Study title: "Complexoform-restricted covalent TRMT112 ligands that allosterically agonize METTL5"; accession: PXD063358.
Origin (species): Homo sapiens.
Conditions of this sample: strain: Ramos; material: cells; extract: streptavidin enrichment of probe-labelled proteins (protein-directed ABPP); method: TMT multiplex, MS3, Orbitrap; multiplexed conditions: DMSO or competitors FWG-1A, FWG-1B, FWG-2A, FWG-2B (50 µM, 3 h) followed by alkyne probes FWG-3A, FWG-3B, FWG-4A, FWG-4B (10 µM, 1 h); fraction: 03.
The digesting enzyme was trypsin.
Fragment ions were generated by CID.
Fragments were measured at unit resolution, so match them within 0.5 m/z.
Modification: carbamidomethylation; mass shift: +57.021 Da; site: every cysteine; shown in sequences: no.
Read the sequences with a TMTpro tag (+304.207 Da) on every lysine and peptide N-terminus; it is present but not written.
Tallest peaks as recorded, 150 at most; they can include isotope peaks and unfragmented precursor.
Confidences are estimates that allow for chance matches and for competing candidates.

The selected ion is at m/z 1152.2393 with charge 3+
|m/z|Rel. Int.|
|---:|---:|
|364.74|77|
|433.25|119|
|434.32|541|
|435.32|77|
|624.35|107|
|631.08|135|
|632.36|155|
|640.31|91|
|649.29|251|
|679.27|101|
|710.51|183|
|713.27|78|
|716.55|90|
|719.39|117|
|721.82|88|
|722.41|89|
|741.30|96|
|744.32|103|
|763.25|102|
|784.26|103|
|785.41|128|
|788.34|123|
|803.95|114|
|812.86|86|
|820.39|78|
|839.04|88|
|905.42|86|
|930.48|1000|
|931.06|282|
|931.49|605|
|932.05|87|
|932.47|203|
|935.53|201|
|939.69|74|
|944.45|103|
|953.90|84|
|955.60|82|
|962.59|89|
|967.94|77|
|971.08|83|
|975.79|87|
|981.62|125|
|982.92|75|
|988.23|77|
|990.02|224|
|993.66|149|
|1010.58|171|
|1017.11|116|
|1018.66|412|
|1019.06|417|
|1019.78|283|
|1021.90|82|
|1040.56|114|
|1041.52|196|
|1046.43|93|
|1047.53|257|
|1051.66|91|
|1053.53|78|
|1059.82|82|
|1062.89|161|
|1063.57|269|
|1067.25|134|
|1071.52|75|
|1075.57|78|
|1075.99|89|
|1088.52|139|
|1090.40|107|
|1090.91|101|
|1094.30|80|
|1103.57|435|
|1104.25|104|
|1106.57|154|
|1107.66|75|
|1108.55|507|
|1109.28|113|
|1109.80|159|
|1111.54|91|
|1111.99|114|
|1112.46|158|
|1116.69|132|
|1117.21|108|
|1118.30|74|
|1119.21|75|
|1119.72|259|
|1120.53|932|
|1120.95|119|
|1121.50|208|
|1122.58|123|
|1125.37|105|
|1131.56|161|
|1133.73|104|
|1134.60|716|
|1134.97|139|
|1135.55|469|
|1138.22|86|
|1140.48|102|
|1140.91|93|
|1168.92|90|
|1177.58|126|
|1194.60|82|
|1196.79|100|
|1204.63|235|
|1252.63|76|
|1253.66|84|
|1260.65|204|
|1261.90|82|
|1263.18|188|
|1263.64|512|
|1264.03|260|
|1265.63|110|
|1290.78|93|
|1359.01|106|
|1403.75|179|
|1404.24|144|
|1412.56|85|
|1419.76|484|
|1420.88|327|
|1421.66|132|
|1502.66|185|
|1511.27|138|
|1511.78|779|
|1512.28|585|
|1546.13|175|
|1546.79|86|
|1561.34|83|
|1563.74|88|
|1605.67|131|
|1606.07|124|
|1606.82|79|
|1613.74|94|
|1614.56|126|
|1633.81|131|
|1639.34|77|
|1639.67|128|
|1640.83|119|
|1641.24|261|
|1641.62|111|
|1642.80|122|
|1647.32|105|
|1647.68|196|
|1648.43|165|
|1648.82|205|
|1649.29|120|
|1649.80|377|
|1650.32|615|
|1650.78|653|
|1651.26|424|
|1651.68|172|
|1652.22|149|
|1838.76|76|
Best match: EPTSSEQGGLEGSGSAAGEGKPALSEEER
Match confidence: 99%
Competing matches: none close
Modifications: only the fixed ones
Monoisotopic mass: 3453.6993 Da
Mass error: -0.9 ppm
Intensity explained: 24%
Cleavages seen: 14 of 28
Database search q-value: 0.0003
From protein: UBX domain-containing protein 1 (UBXN1, Q04323)
Location: 63-91
Protein's organism: Homo sapiens
Precursor neutral mass: 3453.696 Da
Order not shown by the fragments: P2-T3, S5-E6, E11-G12, G14-G18, E19-K21, P22-L24, S25-E26, E27-R29
Marked peaks: 433.25 -> y3, 434.32 -> b1, 435.32 -> b1 iso1, 632.36 -> b3, 649.29 -> y5, 710.51 -> y10^2+ or b11^2+, 719.39 -> b4, 930.48 -> y8, 935.53 -> b6, 953.90 -> b18^2+, 990.02 -> y17^2+, 1018.66 -> y18^2+ or b19^2+, 1063.57 -> b7, 1103.57 -> b8-NH3, 1120.53 -> b8, 1177.58 -> b9, 1196.79 -> y22^2+, 1260.65 -> y23^2+, 1263.18 -> b21^2+, 1290.78 -> b10, 1419.76 -> y10 or b11, 1511.27 -> y28^2+, 1546.79 -> b13-NH3, 1563.74 -> b13